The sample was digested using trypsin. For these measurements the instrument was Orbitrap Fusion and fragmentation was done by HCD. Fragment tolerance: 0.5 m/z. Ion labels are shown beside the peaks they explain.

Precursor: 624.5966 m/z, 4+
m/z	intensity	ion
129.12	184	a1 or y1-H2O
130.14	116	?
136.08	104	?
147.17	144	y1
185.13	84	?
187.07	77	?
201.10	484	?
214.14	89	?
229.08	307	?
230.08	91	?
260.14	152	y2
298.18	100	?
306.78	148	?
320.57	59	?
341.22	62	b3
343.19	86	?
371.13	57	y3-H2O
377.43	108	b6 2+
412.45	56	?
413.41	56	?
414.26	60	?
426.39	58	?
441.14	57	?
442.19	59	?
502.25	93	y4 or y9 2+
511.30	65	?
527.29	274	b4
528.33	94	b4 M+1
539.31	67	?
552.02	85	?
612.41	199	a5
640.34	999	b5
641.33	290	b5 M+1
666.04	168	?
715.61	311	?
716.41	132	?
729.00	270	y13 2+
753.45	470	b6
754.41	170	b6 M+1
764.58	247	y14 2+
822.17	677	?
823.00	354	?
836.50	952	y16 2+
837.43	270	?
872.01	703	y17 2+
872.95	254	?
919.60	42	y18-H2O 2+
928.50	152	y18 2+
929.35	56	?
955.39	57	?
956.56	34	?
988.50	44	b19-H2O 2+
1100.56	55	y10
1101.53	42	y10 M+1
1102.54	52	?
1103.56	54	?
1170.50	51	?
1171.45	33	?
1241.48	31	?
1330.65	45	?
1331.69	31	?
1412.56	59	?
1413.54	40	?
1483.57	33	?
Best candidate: RALWLLAGSASRLPEAGEDLELK
Confidence: 99%
Mods: none | Chemical formula: C111H183N31O34 | Calculated mass: 2494.3544 Da | Matched intensity: 53% | Bond coverage: 10 of 22 | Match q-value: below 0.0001 | Order not fixed by the main ion series: R1-L3, G8-S9, S11-L13, P14-E21